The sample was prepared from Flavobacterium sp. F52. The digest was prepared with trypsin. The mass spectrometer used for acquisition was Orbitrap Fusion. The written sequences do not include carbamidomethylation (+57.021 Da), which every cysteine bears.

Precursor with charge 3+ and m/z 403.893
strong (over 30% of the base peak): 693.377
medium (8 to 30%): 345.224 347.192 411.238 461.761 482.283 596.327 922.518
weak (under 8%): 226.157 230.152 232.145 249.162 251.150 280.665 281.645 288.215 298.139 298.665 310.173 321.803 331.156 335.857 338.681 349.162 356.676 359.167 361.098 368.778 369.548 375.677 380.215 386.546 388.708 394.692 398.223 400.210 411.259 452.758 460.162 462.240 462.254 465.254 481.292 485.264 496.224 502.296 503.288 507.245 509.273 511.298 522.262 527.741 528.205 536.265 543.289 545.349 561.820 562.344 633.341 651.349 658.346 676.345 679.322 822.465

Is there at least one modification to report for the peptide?
No modifications to list.

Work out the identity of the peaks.
y3 = 345.22 | y4 = 482.28 | y5 = 596.33 | y5^2 = 298.67 | y6 = 693.38 | y6^2 = 347.19 | y7^2 = 411.24 | y8 = 922.52 | y8^2 = 461.76 | y9^2 = 511.30 | y10^2 = 561.82 | y4-17 = 465.25 | y6-17 = 676.35 | y6-17^2 = 338.68 | y8-18^2 = 452.76 | y9-18^2 = 502.30 | b10-18^2 = 509.27 | HI internal = 251.15 | PNH internal = 349.16

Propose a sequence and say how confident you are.
STVTKPNHIGR
How sure: 0.99

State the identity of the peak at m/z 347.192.
The m/z 347.192 peak is y6^2, meaning the last 6 residues (PNHIGR), charge 2+.

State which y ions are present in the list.
y3, y4, y5, y6, y7, y8, y9 and y10.

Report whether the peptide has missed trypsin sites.
None.